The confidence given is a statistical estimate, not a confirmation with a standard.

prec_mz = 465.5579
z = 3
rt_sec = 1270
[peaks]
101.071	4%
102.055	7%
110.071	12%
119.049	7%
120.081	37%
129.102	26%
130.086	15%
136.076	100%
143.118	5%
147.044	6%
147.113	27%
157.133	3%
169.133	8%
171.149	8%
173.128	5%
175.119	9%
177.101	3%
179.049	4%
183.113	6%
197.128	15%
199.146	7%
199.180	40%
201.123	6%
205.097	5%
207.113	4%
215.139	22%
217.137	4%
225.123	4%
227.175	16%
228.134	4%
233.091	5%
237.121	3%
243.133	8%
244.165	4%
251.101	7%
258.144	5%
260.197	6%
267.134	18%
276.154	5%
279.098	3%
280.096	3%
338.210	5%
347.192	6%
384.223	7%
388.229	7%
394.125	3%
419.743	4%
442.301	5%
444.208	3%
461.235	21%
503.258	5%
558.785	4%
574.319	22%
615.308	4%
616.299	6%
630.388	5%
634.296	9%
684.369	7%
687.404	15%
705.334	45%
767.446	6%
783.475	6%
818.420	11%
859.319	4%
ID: YDDYAHEQILK (prob. 99%)
Modifications: none
Formula: C63H91N15O21
Explained intensity: 35%
Bond coverage: 8 of 10
Stretches of unproven order: E7-I9
Annotation: 101.071 = imm. Q; 102.055 = imm. E; 110.071 = imm. H; 129.102 = y1-H2O; 130.086 = y1-NH3; 136.076 = imm. Y; 147.113 = y1; 251.101 = a2; 260.197 = y2; 279.098 = b2; 384.223 = y6 2+; 394.125 = b3; 419.743 = y7 2+; 558.785 = y9 2+; 616.299 = y10 2+; 630.388 = y5; 767.446 = y6
Another precursor seems to contribute: ILAMDVNR, 2+, precursor 466.26. Ions: 175.119 = y1; 227.175 = b2; 388.229 = y3; 503.258 = y4; 634.296 = y5; 705.334 = y6; 818.420 = y7

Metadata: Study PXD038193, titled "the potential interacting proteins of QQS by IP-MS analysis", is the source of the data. Biological source: Arabidopsis thaliana. Sample details: material: anthers; time: flower stage 12-15; genotype: wild type; extract: anti-FLAG immunoprecipitation. Enzyme used for proteolysis: trypsin. Spectra were recorded on LTQ using HCD fragmentation.